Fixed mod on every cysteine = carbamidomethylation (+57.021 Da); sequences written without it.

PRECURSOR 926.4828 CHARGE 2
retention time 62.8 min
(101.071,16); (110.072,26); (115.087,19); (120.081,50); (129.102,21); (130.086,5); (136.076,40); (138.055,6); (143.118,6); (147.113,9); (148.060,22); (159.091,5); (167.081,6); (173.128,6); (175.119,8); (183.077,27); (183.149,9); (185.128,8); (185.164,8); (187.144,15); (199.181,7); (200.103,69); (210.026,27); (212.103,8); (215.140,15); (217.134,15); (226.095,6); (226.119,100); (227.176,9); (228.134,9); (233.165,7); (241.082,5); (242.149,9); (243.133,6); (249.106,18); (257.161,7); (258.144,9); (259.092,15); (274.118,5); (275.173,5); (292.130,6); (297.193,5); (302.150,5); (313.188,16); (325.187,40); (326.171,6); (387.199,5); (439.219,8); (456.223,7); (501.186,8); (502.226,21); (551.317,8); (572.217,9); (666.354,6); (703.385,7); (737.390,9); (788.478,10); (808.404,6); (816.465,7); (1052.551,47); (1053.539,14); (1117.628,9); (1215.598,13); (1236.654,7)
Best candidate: AQLPQVYPFAADLYQK
Confidence in the match: firm
Elemental formula: C88H130N20O24
Mass error: -3.0 ppm
Share of listed intensity explained: 43%
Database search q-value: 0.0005
Species: Mus musculus
Observed mass: 1850.951 Da
Order not fixed by the main ion series: A1-Q2, P4-V6, P8-F9, L13-Y14
Peak annotations: 147.113 is y1, 275.173 is y2, 551.317 is y4, 666.354 is y5, 737.390 is y6, 808.404 is y7, 1052.551 is y9, 1215.598 is y10, 200.103 is b2, 313.188 is b3, 129.102 is y1-H2O, 130.086 is y1-NH3, 257.161 is y2-H2O, 258.144 is y2-NH3, 183.077 is b2-NH3, 325.187 is int. PQV, 101.071 is imm Q, 120.081 is imm F, 136.076 is imm Y

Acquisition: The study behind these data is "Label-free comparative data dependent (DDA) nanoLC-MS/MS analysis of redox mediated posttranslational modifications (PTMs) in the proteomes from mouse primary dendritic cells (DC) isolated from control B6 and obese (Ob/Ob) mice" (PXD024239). Sample: Mus musculus. Digestion: trypsin. Mass spectrometer: Q Exactive HF.